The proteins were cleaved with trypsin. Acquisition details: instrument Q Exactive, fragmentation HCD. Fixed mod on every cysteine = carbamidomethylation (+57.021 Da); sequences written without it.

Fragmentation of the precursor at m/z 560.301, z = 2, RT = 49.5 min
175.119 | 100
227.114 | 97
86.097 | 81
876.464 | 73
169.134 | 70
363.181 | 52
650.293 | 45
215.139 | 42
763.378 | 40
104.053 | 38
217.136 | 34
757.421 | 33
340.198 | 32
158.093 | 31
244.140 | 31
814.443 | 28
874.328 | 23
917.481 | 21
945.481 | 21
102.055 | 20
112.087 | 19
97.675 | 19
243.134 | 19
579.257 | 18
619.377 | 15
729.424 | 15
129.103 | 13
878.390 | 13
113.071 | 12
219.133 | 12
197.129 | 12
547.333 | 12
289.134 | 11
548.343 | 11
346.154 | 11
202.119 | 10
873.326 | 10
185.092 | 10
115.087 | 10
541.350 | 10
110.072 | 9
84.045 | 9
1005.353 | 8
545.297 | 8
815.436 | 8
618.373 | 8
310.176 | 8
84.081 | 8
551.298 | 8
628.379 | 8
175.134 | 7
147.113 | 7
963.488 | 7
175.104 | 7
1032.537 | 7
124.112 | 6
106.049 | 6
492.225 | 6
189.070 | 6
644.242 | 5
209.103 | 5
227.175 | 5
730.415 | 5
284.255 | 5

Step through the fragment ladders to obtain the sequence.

Precursor m/z = 560.301, charge = 2+, neutral mass = 1118.587 Da.

y series, read from the C-terminus, starting from water plus a proton (19.018):
y1 175.119: +156.101 = R
y3 363.181: +188.062 = possibly G + M, or S + T
y4 492.225: +129.044 = E
y5 579.257: +87.032 = S
y6 650.293: +71.036 = A
y7 763.378: +113.085 = L/I
y8 876.464: +113.086 = L/I
Last y -> MH+ (whole peptide): 243.13 = possibly D + K, or R + S

b series, N-terminal end first, starting from the mass of a proton (1.007):
b2 244.140: +243.133 = possibly D + K, or R + S
b? 541.350: +297.210 = an unresolved gap
b? 628.379: +87.029 = S
b? 757.421: +129.042 = E
b? 814.443: +57.022 = G
b? 945.481: +131.038 = M
Step from the last b ion to MH+ less water: 156.10 = R

Partial sequence: <gap 243.133>LLASEGMR. Each L may be isoleucine.

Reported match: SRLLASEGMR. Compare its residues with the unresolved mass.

SR accounts for the 243.133 gap (calc. 243.133).
Whole peptide: calculated 1118.587 Da, measured 1118.587.

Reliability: 99%
Labelled peaks: 175.119 [y1+], 363.181 [y3+], 492.225 [y4+], 579.257 [y5+], 650.293 [y6+], 763.378 [y7+], 876.464 [y8+], 244.140 [b2+], 541.350 [b5+], 628.379 [b6+], 757.421 [b7+], 814.443 [b8+], 945.481 [b9+], 158.093 [y1-NH3+], 289.134 [y2-NH3+], 346.154 [y3-NH3+], 227.114 [b2-NH3+], 340.198 [b3-NH3+], 729.424 [a7+], 551.298 [parent-H2O++], 189.070 [internal GM], 227.175 [internal LL], 84.045 [immonium E-H2O], 86.097 [immonium L/I], 102.055 [immonium E], 104.053 [immonium M], 112.087 [immonium R-NH3]